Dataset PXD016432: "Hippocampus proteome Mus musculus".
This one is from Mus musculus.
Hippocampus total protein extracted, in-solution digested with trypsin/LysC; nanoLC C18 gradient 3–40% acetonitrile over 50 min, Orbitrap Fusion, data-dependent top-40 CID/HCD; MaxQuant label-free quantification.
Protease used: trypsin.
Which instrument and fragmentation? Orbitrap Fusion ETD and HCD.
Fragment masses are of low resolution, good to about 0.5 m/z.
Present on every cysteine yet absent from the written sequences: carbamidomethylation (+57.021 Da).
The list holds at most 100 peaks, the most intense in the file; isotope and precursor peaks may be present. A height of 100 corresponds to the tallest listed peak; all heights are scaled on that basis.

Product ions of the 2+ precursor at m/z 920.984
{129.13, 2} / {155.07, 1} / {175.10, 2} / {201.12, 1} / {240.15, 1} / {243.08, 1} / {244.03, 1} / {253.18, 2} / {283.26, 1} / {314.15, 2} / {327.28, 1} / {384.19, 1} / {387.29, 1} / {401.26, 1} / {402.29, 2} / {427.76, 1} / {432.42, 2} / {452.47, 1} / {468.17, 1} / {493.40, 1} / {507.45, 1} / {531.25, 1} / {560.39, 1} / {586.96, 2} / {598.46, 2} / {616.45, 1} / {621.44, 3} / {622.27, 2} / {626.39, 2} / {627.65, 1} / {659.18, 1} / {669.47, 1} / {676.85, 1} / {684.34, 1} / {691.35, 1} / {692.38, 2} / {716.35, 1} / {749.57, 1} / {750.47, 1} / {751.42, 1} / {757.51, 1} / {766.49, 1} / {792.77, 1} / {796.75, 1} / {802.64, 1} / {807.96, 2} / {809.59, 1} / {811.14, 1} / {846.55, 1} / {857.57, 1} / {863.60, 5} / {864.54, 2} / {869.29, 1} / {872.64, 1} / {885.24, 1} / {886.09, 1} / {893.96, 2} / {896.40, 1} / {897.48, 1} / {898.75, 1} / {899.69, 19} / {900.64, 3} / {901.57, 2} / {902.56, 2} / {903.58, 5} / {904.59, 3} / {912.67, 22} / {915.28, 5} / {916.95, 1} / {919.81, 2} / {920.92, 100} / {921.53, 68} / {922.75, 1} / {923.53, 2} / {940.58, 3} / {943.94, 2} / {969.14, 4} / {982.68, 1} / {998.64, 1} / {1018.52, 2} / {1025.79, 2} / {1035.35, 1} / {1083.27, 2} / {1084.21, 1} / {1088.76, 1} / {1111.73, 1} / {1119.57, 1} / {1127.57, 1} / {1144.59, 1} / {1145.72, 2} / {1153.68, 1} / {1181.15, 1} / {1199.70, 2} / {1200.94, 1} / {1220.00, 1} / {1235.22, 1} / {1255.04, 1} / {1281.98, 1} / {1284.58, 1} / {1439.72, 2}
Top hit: (+43.01)-AQALLERDGLAEEVQR
Probability: 0.75
Other contenders: -
Precursor neutral mass: 1839.953 Da
Explained peaks: y1 175.10, b2 243.08, b3 314.15, y3-H2O 384.19, y3 402.29, y4 531.25, y10++ 586.96, b6 669.47, b8-NH3 923.53, b8 940.58, y9-H2O 998.64, y11-NH3 1284.58, b13 1439.72